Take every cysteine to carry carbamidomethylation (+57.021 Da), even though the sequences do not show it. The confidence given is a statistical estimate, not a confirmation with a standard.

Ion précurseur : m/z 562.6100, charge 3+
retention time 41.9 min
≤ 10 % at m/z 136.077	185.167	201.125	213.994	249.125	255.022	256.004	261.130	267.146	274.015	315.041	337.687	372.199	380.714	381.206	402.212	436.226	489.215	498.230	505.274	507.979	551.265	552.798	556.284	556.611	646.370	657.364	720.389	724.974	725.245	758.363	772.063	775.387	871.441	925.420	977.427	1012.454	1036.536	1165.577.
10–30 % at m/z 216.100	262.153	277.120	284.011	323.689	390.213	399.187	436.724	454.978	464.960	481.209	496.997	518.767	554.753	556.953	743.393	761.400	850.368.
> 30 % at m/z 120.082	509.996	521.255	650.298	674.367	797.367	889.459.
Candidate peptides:
- (+43.01)-NKQFLSQFEMQSR [firm]
Modifications: carbamylation on the N-terminus
Formula: C72H112N22O23S
Calculated monoisotopic mass: 1684.7991 Da
Protein match: Cleavage and polyadenylation specificity factor subunit 6 (CPSF6, Q16630)
Protein positions: 160-172
Order not shown by the fragments: N1-L5, S12-R13
Fragment annotation: 120.082 [imm F] | 201.125 [internal LS] | 216.100 [internal SQ] | 249.125 [internal FE-CO] | 261.130 [y4++] | 262.153 [y2] | 277.120 [internal FE] | 337.687 [b5++] | 372.199 [y3-H2O] | 381.206 [b6++] | 390.213 [y3] | 399.187 [y6++] | 436.226 [b7-H2O++] | 436.724 [b7-NH3++] | 518.767 [b8++] | 521.255 [y4] | 556.611 [p-H2O+++] | 646.370 [a5] | 650.298 [y5] | 674.367 [b5] | 743.393 [b6-H2O] | 761.400 [b6] | 797.367 [y6] | 871.441 [b7-H2O] | 889.459 [b7] | 925.420 [y7] | 1012.454 [y8] | 1036.536 [b8] | 1165.577 [b9]

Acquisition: The specimen is from Homo sapiens. Fragmentation was carried out by HCD.